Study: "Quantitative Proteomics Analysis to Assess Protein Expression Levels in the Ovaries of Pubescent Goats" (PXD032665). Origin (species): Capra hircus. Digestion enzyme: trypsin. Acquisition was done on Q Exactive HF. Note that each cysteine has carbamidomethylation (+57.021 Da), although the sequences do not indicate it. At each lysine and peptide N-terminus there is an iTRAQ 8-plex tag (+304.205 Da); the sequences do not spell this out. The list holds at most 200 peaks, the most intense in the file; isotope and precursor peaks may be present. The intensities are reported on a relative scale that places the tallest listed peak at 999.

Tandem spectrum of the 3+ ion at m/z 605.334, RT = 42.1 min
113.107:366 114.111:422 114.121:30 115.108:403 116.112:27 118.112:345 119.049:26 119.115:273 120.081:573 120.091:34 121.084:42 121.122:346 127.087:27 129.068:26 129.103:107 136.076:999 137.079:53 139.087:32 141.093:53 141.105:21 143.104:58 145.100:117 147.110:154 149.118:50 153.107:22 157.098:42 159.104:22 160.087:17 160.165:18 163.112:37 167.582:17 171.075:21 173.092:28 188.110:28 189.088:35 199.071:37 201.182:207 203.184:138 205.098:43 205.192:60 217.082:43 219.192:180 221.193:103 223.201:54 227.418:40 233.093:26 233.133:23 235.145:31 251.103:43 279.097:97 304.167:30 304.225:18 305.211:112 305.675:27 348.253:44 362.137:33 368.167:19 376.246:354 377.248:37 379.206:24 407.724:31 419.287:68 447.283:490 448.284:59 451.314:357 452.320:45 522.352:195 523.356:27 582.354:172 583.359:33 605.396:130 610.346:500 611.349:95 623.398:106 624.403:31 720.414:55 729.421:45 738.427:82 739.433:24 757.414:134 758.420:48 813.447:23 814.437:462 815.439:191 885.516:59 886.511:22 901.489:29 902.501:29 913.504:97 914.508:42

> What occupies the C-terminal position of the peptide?
K, lysine.

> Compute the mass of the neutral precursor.
(m/z − 1.00728) × 3 = 1812.980 Da.

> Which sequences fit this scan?
AAYFGVYDTAK
Estimated confidence: 99%
Not ruled out: none in contention

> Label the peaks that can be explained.
immonium Y at 136.076 | b3 at 610.346 | b2 at 447.283 | b5 at 814.437 | tag reporter at 114.111 | tag reporter at 115.108 | tag reporter at 113.107 | y1 at 451.314 | b1 at 376.246 | tag reporter at 121.122 | tag reporter at 118.112 | tag reporter at 119.115 | y2 at 522.352 | b5 13C at 815.439 | a3 at 582.354 | b4 at 757.414 | intact tag at 305.211 | internal-GV-CO at 129.103 | y3 at 623.398 | b6 at 913.504 | internal-YD at 279.097 | b3 13C at 611.349 | y4 at 738.427 | a2 at 419.287 | b2 13C at 448.284 | y4-H2O at 720.414 | immonium Y 13C at 137.079 | b4 13C at 758.420 | y1 13C at 452.320 | a4 at 729.421 | a1 at 348.253 | internal-DT at 217.082 | internal-YD-CO at 251.103 | internal-GV at 157.098 | b6 13C at 914.508 | b1 13C at 377.248 | internal-DT-H2O at 199.071 | a3 13C at 583.359 | y3 13C at 624.403 | tag reporter at 114.121 | y5 at 901.489 | internal-TA at 173.092 | y2 13C at 523.356 | tag reporter at 116.112 | y4 13C at 739.433

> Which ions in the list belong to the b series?
b1, b2, b3, b4, b5 and b6.

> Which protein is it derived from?
ADP/ATP translocase (A0A8C2SDZ6), residues 187 to 197 (shared; other genes: 3).

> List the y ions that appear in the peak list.
y1, y2, y3, y4 and y5.

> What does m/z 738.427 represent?
Peak at m/z 738.427, assigned y4: the last 4 residues (DTAK), charge 1+.